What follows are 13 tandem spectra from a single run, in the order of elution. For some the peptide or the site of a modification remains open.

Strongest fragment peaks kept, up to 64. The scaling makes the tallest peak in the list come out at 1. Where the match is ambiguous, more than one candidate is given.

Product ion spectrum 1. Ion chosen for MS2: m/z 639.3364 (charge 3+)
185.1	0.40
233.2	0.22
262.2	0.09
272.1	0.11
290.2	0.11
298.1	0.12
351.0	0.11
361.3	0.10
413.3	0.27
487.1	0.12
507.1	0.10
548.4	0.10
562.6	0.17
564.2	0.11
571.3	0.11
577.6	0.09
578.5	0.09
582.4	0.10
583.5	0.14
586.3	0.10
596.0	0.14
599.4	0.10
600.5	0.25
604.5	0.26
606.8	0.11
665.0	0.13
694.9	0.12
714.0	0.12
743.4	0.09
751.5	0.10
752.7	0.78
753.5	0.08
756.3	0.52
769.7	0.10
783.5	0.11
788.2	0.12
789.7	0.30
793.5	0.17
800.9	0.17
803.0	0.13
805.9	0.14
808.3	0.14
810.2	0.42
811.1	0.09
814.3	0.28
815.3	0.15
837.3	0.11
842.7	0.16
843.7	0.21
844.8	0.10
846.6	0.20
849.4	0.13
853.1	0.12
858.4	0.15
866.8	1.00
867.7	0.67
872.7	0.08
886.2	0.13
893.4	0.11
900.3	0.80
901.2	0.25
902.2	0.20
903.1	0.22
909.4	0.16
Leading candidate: LAIDGQ[Deamidated]QHHLGGAKKAGDV [0.60]; LAIDGQQ[Deamidated]HHLGGAKKAGDV [0.25]; anything else [0.15]
These differ only in where the modification sits.
Fragment ions (best match):
m/z 185.1: b2
m/z 233.2: y2
m/z 290.2: y3
m/z 298.1: b3
m/z 361.3: y4
m/z 413.3: b4
m/z 599.4: b6
m/z 752.7: y15 2+
m/z 810.2: y16 2+
m/z 842.7: b17 2+
m/z 866.8: y17 2+
m/z 900.3: b18 2+

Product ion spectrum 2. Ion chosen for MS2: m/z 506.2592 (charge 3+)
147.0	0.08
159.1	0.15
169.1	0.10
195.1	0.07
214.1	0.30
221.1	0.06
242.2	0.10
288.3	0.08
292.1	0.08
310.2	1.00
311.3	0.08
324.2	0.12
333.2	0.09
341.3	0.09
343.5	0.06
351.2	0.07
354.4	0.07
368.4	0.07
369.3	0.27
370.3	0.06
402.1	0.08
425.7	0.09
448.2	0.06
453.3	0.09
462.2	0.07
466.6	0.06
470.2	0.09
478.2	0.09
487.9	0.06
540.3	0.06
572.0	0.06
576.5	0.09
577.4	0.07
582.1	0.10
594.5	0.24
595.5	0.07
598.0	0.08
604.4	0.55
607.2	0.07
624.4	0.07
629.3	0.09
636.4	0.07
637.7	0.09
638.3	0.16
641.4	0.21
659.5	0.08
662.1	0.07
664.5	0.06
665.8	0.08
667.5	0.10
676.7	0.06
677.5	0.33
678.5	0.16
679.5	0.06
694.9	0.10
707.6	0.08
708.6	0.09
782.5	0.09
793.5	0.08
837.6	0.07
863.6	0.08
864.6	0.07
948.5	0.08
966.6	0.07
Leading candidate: [Carbamidomethyl]-ALEHKVDLEDYK [0.85]; anything else [0.15]
Explained intensity: 30%
Fragment ions:
m/z 242.2: b2
m/z 310.2: y2
m/z 343.5: a3
m/z 368.4: b6 2+
m/z 604.4: b10 2+
m/z 636.4: b5
m/z 638.3: y10 2+
m/z 667.5: y5
m/z 694.9: y11 2+
m/z 782.5: y6

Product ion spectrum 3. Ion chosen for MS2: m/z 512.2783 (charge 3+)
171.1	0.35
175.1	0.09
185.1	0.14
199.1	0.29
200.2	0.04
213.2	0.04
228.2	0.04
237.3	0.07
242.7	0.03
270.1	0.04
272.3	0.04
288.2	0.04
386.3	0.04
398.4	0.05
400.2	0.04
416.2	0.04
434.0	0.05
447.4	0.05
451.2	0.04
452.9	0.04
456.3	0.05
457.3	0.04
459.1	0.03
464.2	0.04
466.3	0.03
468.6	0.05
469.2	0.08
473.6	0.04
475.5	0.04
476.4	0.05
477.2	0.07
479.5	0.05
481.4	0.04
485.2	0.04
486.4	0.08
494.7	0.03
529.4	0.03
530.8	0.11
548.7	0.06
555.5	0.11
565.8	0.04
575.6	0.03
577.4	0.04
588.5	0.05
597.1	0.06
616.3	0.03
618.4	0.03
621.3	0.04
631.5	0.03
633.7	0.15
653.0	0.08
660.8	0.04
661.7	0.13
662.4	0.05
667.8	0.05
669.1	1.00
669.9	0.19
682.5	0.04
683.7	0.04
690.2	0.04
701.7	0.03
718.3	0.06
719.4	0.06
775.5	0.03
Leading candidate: unidentified

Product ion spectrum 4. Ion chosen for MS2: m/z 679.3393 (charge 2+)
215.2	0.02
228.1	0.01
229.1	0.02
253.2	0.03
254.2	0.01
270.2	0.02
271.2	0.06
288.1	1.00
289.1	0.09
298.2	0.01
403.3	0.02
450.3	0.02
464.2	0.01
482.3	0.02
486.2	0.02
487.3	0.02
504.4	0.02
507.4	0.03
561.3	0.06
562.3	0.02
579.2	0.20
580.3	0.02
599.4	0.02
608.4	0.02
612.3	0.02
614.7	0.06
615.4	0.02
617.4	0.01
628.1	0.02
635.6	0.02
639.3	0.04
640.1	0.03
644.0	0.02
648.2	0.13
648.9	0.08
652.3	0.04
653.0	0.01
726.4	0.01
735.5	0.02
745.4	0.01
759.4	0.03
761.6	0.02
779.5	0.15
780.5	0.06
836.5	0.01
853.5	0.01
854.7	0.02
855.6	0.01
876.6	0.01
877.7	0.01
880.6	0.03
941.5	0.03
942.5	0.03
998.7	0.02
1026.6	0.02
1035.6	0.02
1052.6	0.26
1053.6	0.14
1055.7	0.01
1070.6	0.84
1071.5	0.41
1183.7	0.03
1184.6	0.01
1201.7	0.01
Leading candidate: EIAQDFKTDLR with a sodium ion in place of a proton (+21.982 Da); the site is not settled [0.90]
Fragment ions:
m/z 271.2: y2-NH3
m/z 288.1: y2
m/z 403.3: y3
m/z 561.3: b5-H2O
m/z 579.2: b5
m/z 580.3: b5 13C
m/z 615.4: y5-NH3
m/z 779.5: y6
m/z 780.5: y6 13C
m/z 854.7: b7
m/z 855.6: b7 13C
m/z 1052.6: b9-H2O
m/z 1070.6: b9
m/z 1071.5: b9 13C
m/z 1183.7: b10
m/z 1184.6: b10 13C

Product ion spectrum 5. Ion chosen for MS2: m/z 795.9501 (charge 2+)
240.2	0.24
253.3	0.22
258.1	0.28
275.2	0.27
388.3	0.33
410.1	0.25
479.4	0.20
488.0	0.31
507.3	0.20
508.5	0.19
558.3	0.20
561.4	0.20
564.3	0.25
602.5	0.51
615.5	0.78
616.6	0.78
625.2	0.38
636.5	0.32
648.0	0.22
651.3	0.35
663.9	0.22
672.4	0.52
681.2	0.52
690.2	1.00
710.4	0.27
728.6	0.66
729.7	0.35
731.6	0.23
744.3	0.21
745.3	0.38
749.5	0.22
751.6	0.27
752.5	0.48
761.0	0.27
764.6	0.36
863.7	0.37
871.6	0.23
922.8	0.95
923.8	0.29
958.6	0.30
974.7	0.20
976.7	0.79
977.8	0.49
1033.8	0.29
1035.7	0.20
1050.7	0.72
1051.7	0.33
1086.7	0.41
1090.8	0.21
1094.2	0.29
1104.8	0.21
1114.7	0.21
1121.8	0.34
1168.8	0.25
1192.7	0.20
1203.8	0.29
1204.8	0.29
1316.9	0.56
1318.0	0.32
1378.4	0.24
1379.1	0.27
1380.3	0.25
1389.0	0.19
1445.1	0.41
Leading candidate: VIEQAQH[Carbamidomethyl]INLLQK [0.90]
Explained intensity: 47%
Fragment ions:
m/z 275.2: y2
m/z 388.3: y3
m/z 561.4: y9 2+
m/z 602.5: b10 2+
m/z 615.5: y5
m/z 690.2: y11 2+
m/z 728.6: y6
m/z 729.7: y6 13C
m/z 863.7: b7
m/z 922.8: y7
m/z 923.8: y7 13C
m/z 958.6: b8-H2O
m/z 976.7: b8
m/z 977.8: b8 13C
m/z 1033.8: y8-NH3
m/z 1050.7: y8
m/z 1051.7: y8 13C
m/z 1090.8: b9
m/z 1104.8: y9-NH3
m/z 1121.8: y9
m/z 1203.8: b10
m/z 1316.9: b11
m/z 1318.0: b11 13C

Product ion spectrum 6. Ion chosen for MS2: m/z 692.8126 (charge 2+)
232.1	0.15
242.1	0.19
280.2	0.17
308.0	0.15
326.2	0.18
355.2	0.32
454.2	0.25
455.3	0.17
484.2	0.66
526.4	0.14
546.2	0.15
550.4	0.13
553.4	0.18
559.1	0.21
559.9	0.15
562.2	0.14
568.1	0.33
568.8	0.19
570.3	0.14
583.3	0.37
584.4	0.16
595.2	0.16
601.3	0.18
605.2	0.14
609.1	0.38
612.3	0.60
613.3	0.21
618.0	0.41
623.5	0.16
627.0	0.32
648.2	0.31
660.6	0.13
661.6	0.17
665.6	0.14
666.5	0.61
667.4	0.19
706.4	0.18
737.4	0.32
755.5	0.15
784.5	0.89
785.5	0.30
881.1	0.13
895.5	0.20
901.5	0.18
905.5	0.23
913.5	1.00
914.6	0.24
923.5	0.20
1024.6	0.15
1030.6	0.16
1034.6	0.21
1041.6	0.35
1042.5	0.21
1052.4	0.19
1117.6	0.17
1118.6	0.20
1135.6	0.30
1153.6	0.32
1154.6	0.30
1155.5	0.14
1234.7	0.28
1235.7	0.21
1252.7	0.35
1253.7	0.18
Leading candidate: ETLQETAQETVN with a sodium ion in place of a proton (+21.982 Da); the site is not settled [0.90]
Fragment ions:
m/z 326.2: b3-H2O
m/z 484.2: y4
m/z 583.3: b5-H2O
m/z 601.3: b5
m/z 612.3: y5
m/z 613.3: y5 13C
m/z 755.5: b7-H2O
m/z 784.5: y7
m/z 785.5: y7 13C
m/z 895.5: y8-H2O
m/z 901.5: b8
m/z 913.5: y8
m/z 914.6: y8 13C
m/z 1024.6: y9-NH3 or a9
m/z 1034.6: b9-H2O
m/z 1041.6: y9
m/z 1042.5: y9 13C
m/z 1052.4: b9
m/z 1135.6: b10-H2O
m/z 1153.6: b10
m/z 1154.6: y10
m/z 1155.5: y10 13C
m/z 1234.7: b11-H2O
m/z 1252.7: b11
m/z 1253.7: b11 13C

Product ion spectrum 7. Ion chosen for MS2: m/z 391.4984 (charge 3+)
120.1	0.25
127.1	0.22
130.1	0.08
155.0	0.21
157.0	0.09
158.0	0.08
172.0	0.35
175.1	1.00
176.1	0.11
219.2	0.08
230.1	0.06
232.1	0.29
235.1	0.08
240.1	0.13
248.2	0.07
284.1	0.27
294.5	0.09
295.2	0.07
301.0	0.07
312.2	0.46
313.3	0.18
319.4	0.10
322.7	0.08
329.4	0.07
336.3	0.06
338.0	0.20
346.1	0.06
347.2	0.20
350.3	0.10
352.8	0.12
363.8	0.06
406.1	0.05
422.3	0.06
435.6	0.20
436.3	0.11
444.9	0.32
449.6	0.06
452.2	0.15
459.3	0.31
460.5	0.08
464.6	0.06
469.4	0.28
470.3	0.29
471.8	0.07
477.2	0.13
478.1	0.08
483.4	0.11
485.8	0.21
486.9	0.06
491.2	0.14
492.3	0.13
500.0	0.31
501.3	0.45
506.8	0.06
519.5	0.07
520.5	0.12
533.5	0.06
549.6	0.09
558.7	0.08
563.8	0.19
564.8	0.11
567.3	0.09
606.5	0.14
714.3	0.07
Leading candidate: GNLEDFFHR plus a calcium ion in place of two protons (+37.947 Da), site not determined [0.90]
Fragment ions:
m/z 120.1: Imm-F
m/z 155.0: b2-NH3
m/z 172.0: b2
m/z 175.1: y1
m/z 284.1: b5 2+
m/z 312.2: y2
m/z 444.9: y6 2+
m/z 452.2: b4
m/z 459.3: y3
m/z 460.5: y3 13C
m/z 500.0: b8 2+
m/z 501.3: y7 2+
m/z 567.3: b5
m/z 606.5: y4
m/z 714.3: b6

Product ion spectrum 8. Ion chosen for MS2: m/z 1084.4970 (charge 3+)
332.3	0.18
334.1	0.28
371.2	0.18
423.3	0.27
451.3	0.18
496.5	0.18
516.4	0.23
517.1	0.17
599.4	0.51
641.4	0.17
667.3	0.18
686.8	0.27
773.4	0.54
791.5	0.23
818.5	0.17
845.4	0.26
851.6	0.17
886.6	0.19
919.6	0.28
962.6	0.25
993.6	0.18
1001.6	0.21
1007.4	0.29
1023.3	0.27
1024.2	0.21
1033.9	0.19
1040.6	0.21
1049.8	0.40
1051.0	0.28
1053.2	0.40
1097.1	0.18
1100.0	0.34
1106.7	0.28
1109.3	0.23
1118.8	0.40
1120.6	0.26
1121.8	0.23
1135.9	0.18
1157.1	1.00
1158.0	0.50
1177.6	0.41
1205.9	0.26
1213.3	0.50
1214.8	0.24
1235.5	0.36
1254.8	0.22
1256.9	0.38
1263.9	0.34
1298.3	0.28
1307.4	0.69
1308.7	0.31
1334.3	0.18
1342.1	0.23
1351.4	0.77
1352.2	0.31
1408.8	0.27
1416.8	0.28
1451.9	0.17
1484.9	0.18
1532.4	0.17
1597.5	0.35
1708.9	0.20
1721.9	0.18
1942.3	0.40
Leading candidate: STYSLSSTLTLSSSEYQSHNAYAC[Propionamide]EVSHK [0.30]; anything else [0.70]
Fragment ions:
m/z 334.1: b3-H2O
m/z 371.2: y3
m/z 599.4: y5
m/z 773.4: y6
m/z 845.4: b16-H2O 2+ or y14-H2O 2+
m/z 962.6: y16 2+
m/z 1007.4: y8
m/z 1040.6: y18-H2O 2+
m/z 1049.8: y18 2+
m/z 1097.1: y19-H2O 2+
m/z 1213.3: y21 2+
m/z 1254.8: y22-H2O 2+
m/z 1263.9: y22 2+
m/z 1298.3: y23-H2O 2+
m/z 1307.4: y23 2+
m/z 1416.8: y12
m/z 1484.9: b27 2+
m/z 1532.4: y27 2+

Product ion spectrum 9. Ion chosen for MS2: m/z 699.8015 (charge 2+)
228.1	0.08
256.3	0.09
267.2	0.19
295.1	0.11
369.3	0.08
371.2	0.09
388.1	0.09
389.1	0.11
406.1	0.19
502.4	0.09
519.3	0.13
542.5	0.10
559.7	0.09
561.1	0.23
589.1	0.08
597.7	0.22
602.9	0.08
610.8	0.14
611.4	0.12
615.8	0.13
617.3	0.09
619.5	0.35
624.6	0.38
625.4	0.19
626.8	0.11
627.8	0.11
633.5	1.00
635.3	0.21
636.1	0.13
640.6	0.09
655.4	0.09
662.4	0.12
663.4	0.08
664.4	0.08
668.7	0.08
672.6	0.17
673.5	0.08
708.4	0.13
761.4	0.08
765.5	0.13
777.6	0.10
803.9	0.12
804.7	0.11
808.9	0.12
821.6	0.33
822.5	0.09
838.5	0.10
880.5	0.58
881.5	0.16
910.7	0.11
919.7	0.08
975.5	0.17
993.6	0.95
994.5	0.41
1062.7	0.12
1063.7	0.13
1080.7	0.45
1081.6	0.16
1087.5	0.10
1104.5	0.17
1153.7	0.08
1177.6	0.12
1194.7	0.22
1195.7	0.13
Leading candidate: FFEHFGDLSNAD [0.99]
Explained intensity: 53%
Termini: one end was not made by the enzyme
Fragment ions:
m/z 267.2: a2
m/z 295.1: b2
m/z 389.1: y4-NH3
m/z 406.1: y4
m/z 502.4: y5-NH3
m/z 519.3: y5
m/z 617.3: y6-NH3 or y11-H2O 2+
m/z 633.5: b11 2+
m/z 708.4: b5
m/z 765.5: b6
m/z 838.5: y8
m/z 880.5: b7
m/z 881.5: b7 13C
m/z 975.5: y9
m/z 993.6: b8
m/z 994.5: b8 13C
m/z 1062.7: b9-H2O
m/z 1080.7: b9
m/z 1081.6: b9 13C
m/z 1087.5: y10-NH3
m/z 1104.5: y10
m/z 1177.6: b10-NH3
m/z 1194.7: b10
m/z 1195.7: b10 13C

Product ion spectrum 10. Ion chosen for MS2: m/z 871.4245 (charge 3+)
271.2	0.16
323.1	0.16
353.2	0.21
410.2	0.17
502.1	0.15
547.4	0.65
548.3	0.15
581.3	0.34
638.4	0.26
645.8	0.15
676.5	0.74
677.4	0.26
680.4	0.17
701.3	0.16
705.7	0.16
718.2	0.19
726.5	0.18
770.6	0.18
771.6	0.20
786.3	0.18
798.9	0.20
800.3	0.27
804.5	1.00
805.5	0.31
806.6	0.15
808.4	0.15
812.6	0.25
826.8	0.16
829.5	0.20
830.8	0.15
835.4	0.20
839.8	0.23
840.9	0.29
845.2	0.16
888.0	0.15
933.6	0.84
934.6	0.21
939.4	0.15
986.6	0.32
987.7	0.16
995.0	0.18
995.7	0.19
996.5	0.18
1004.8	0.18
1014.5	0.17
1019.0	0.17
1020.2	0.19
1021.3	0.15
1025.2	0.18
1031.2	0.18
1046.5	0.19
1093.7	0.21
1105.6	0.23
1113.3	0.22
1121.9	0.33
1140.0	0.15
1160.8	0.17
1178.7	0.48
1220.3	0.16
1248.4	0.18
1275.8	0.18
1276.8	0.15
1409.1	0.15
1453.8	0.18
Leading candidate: EQLGPVTQEFWDNLEKETASLR, carrying a sodium ion in place of a proton (+21.982 Da) at an undetermined site [0.40]; anything else [0.60]
Fragment ions:
m/z 271.2: y2-NH3
m/z 353.2: b3-H2O
m/z 410.2: b4-H2O
m/z 547.4: y5
m/z 548.3: y5 13C
m/z 581.3: y10 2+
m/z 638.4: y11 2+
m/z 676.5: y6
m/z 677.4: y6 13C
m/z 804.5: y7
m/z 805.5: y7 13C
m/z 840.9: b14 2+
m/z 933.6: y8
m/z 934.6: y8 13C
m/z 995.0: y16 2+
m/z 1046.5: y9
m/z 1121.9: y19 2+
m/z 1160.8: y10
m/z 1275.8: y11
m/z 1276.8: y11 13C

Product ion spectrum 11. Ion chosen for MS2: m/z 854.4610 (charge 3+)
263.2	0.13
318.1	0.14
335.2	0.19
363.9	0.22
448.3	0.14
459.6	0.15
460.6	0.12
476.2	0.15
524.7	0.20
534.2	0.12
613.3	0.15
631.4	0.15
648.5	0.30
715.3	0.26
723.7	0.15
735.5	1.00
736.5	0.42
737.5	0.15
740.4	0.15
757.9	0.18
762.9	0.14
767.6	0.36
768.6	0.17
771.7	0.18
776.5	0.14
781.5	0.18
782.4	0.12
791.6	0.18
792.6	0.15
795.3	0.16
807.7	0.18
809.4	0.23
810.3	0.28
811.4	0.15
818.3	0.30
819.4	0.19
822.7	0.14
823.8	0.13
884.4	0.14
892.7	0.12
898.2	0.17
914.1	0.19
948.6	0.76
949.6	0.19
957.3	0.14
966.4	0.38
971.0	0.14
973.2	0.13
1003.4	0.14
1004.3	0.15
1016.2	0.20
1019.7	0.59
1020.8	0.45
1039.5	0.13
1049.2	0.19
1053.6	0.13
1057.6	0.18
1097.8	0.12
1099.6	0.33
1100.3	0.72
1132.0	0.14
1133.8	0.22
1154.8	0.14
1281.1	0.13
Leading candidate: DFTPAVHASLDKFLANVSTVLTSK [0.99]
Explained intensity: 46%
Termini: one end was not made by the enzyme
Fragment ions:
m/z 263.2: b2
m/z 335.2: y3
m/z 448.3: y4
m/z 631.4: b6
m/z 648.5: y6
m/z 735.5: y7
m/z 736.5: y7 13C
m/z 740.4: a7
m/z 767.6: y22 3+
m/z 807.7: b15 2+
m/z 818.3: y15 2+
m/z 914.1: b17 2+
m/z 948.6: y9
m/z 949.6: y9 13C
m/z 966.4: y18 2+
m/z 1019.7: y10
m/z 1020.8: y10 13C
m/z 1039.5: b10
m/z 1057.6: b20 2+
m/z 1099.6: y21 2+

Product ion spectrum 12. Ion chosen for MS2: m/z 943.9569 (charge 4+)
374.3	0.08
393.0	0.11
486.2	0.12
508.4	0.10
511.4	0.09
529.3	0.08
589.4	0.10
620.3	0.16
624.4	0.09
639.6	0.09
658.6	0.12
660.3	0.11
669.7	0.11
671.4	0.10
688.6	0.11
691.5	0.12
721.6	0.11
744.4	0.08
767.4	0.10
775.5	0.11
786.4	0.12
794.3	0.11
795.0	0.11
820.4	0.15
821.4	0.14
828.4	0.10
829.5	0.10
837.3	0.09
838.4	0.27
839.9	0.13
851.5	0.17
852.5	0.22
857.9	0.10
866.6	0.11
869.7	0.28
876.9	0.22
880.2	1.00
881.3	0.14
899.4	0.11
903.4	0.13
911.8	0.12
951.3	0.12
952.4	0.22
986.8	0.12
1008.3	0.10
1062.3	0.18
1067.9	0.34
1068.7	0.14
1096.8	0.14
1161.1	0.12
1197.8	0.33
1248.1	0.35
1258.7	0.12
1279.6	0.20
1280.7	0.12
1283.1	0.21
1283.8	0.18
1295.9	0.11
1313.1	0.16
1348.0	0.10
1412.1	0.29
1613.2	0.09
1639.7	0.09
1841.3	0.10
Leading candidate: FQSSAVM[Oxidation]ALQEAC[Carbamidomethyl]EAYLVGLFEDTNLC[Propionamide]AIHAKR [0.70]; anything else [0.30]
Fragment ions:
m/z 374.3: y3
m/z 511.4: y4
m/z 620.3: b6 or y16 3+
m/z 624.4: y5
m/z 721.6: y12 2+
m/z 767.4: b7
m/z 795.0: y13 2+
m/z 820.4: b8-H2O or b15 2+
m/z 838.4: b8
m/z 851.5: y7-H2O or y14 2+
m/z 852.5: y7-NH3
m/z 869.7: y7
m/z 880.2: y15 2+
m/z 1008.3: b18 2+
m/z 1067.9: y18 2+
m/z 1096.8: y9
m/z 1197.8: y10
m/z 1248.1: y21 2+
m/z 1279.6: b12
m/z 1280.7: b12 13C
m/z 1283.1: y22 2+
m/z 1295.9: y11-NH3
m/z 1313.1: y11
m/z 1348.0: y23 2+
m/z 1412.1: y24 2+
m/z 1639.7: b15

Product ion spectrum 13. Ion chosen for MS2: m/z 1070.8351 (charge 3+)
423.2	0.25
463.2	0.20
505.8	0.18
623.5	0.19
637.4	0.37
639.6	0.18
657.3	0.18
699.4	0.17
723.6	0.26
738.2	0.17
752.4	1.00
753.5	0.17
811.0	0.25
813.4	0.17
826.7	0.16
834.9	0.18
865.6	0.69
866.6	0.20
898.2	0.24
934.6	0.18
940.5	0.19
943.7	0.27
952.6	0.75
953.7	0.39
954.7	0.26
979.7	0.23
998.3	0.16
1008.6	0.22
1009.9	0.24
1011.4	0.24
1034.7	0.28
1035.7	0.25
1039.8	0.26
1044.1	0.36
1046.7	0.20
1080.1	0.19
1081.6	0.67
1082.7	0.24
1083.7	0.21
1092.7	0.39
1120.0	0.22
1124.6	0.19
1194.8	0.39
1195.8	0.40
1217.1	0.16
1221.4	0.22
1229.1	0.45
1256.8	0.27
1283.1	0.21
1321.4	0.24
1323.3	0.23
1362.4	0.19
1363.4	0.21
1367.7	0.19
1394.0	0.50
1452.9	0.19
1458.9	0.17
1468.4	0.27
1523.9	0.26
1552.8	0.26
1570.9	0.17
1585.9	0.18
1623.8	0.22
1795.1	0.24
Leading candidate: M[Oxidation]SLDPADLTHDTTGLTAEELESLDDVFTR picked at isotope +2 [0.99]
Explained intensity: 45%
Fragment ions:
m/z 423.2: y3
m/z 463.2: b4
m/z 637.4: y5
m/z 657.3: b12 2+
m/z 752.4: y6
m/z 753.5: y6 13C
m/z 865.6: y7
m/z 866.6: y7 13C
m/z 898.2: y16 2+
m/z 934.6: b18-H2O 2+ or y8-H2O
m/z 943.7: b18 2+
m/z 952.6: y8
m/z 953.7: y8 13C
m/z 1081.6: y9
m/z 1082.7: y9 13C
m/z 1194.8: y10
m/z 1229.1: b23 2+
m/z 1394.0: b26 2+
m/z 1452.9: y12
m/z 1523.9: y13
m/z 1795.1: y16

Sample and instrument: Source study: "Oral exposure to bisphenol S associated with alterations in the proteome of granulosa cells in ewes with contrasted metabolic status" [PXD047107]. Material from Ovis aries was analysed. The study examines how chronic oral bisphenol S exposure (0 or 50 µg/kg/day) affects the granulosa cell proteome of ewes on restricted or well-fed diets, in a 2x2 design with 4 pooled biological replicates per group. Conditions of this sample: strain: Ile-de-France; material: granulosa cells from preovulatory follicles; fraction: gel band 4. Proteins were subjected to digestion with trypsin. Acquisition instrument: LTQ Orbitrap Velos. Fragment tolerance: 0.5 m/z.